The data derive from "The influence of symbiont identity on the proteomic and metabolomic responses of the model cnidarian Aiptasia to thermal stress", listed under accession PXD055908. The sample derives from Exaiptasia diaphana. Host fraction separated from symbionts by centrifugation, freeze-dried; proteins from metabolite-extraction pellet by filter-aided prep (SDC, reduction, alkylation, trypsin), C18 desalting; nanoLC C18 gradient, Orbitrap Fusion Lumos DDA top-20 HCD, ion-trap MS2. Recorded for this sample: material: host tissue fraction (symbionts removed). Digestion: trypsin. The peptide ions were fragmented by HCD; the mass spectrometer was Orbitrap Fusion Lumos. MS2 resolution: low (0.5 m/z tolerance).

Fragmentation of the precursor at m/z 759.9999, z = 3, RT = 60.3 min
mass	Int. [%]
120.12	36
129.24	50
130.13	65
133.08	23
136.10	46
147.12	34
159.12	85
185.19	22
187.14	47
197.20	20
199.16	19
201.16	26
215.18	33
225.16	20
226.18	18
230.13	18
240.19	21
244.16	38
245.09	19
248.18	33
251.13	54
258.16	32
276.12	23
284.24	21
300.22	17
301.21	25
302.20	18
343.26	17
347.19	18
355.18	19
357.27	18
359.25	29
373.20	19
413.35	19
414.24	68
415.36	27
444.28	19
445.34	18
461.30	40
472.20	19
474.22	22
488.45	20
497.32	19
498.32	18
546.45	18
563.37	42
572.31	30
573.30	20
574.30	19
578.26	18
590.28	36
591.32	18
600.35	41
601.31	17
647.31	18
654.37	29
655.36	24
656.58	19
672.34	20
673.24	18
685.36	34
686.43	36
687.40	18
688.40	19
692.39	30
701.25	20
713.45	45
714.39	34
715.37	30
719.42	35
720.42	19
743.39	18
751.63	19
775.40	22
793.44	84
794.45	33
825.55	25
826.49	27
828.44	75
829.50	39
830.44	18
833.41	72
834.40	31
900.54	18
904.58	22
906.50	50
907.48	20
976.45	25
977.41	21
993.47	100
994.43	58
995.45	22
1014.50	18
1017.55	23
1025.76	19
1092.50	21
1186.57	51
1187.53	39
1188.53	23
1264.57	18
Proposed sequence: LHYWLDWGDVC[Carbamidomethyl]NEENAEK
How sure: secure, 99%
PTMs: carbamidomethylation on C11
Monoisotopic mass: 2276.9797 Da
Precursor mass error: -0.8 ppm
Matched intensity: 44%
Backbone bonds with an ion: 15 of 17
Measured neutral mass: 2276.978 Da
Residues whose order the peaks leave open: L1-H2, G8-D9
Interpreted peaks: 147.12: y1 +K; 276.12: y2 +E; 347.19: y3 +A; 461.30: y4 +N; 590.28: y5 +E; 719.42: y6 +E; 833.41: y7 +N; 993.47: y8 +C[Carbamidomethyl]; 497.32: y8 2+; 1092.50: y9 +V; 1264.57: y11 +GD; 251.13: b2 +LH; 414.24: b3 +Y; 600.35: b4 +W; 713.45: b5 +L; 357.27: b5 2+; 828.44: b6 +D; 1186.57: b9 +WGD; 129.24: y1-H2O; 444.28: y4-NH3; 976.45: y8-NH3; 900.54: b14-H2O 2+; 572.31: y5-H2O or a4; 1014.50: b7 or y16 2+; 136.10: Imm-Y; 159.12: Imm-W; 415.36: b3 iso1; 591.32: y5 iso1; 601.31: b4 iso1; 720.42: y6 iso1; 829.50: b6 iso1; 834.40: y7 iso1; 994.43: y8 iso1; 1187.53: b9 iso1